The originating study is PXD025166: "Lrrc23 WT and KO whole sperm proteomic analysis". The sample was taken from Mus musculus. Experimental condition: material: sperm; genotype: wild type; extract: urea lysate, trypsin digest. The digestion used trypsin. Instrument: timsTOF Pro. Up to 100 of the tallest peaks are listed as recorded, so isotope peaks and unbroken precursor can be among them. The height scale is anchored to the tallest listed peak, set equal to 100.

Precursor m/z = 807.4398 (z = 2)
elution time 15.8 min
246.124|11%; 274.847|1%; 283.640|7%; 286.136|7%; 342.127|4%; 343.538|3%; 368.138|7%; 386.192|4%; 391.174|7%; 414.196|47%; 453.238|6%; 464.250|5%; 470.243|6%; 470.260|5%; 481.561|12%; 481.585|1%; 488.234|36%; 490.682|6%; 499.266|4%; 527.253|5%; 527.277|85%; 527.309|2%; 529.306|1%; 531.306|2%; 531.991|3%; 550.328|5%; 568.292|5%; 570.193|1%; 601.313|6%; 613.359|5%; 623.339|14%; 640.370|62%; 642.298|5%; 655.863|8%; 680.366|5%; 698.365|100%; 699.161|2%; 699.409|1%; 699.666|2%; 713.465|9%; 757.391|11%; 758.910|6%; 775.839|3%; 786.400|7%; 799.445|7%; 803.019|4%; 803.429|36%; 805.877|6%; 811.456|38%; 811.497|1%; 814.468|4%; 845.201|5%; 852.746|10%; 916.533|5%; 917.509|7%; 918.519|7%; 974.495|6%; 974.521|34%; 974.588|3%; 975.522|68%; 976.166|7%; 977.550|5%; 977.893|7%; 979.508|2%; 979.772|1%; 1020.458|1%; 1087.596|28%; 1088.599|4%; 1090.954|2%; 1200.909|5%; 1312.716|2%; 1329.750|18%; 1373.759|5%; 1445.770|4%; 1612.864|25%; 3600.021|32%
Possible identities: {"[Carbamidomethyl]-LDQLIYIPLPDEK": "70%"}
Explained peaks: 698.37: y6+; 527.28: b4+; 640.37: b5+; 414.20: b3+; 811.46: y7+; 488.23: y4+; 803.43: b6+; 974.52: y8+; 1087.60: y9+; 623.34: b5-NH3+; 655.86: y11-H2O++; 786.40: b6-NH3+; 286.14: b2+; 391.17: y3+; 601.31: y5+; 680.37: y6-H2O+; 470.26: int. DQLI; 1088.60: y9+ iso1; 342.13: int. PDE